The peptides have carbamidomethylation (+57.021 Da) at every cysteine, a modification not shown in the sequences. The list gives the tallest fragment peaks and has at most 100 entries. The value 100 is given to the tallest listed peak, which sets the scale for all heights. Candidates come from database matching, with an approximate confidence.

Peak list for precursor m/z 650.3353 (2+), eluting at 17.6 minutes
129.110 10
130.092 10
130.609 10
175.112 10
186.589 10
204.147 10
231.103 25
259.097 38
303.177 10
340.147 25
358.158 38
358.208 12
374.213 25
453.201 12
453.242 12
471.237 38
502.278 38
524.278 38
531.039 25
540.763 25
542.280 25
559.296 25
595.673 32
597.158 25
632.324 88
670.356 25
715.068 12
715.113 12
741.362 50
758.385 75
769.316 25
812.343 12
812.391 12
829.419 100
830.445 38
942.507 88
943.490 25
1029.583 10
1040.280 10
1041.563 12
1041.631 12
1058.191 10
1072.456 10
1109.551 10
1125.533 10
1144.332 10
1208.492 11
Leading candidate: EEVLAQQQAQR
Chance of being right: 99%
Alternatives: none close
Modified residues: none
Calculated mass: 1298.6579 Da
Matched intensity: 53%
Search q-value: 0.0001
Ions assigned: 303.177 is y(2), 374.213 is y(3), 502.278 is y(4), 758.385 is y(6), 829.419 is y(7), 942.507 is y(8), 1041.563 is y(9), 259.097 is b(2), 358.158 is b(3), 471.237 is b(4), 542.280 is b(5), 1125.533 is b(10), 741.362 is y(6)-NH3, 812.391 is y(7)-NH3, 340.147 is b(3)-H2O, 453.242 is b(4)-H2O, 524.278 is b(5)-H2O

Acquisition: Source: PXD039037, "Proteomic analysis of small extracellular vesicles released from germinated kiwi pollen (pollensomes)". Origin (species): Actinidia chinensis. Experimental condition: material: extracellular vesicles from pollen; treatment: germinated pollen; medium: germination medium (10% sucrose, boric acid, calcium nitrate). Digestion: trypsin. The instrument used was TripleTOF 6600.